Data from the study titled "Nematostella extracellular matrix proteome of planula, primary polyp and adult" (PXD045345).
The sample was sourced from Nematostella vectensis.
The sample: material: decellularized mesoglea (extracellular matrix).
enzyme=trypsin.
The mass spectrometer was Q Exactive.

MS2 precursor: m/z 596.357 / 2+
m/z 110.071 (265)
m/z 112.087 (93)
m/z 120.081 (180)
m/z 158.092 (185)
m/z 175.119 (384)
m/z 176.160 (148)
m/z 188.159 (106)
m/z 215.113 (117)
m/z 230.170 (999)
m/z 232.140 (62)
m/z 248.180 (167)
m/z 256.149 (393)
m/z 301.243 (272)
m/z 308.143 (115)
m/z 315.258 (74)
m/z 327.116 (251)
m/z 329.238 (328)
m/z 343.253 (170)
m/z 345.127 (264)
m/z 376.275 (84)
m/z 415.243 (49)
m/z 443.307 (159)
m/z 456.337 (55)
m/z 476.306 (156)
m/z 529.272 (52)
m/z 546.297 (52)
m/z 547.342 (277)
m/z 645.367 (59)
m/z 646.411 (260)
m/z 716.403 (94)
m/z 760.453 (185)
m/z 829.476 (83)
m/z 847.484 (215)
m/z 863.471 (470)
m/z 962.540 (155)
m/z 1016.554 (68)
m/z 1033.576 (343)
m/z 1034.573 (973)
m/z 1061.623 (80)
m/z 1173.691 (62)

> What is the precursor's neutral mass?
The neutral mass is 1190.699 Da, from (m/z − 1.00728) × 2.

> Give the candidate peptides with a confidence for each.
{"[+229.1629]-VFAVNSLGR": 0.99}

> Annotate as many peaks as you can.
230.17,whole tag
863.47,y8
175.12,y1
329.24,b1
547.34,b3
301.24,a1
646.41,b4
847.48,b6
158.09,y1-NH3
760.45,b5
120.08,imm. F
476.31,b2
215.11,y2-NH3
716.40,y7
112.09,imm. R-NH3
829.48,b6-H2O
232.14,y2
645.37,y6
546.30,y5
529.27,y5-NH3

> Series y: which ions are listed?
y1, y2, y5, y6, y7 and y8.

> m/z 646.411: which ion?
Peak at m/z 646.411, assigned b4: the first 4 residues (VFAV), charge 1+.

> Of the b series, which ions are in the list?
b1, b2, b3, b4, b5 and b6.

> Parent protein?
protein-tyrosine-phosphatase (NEMVEDRAFT_v1g88020, A7RNP0), residues 356 to 364.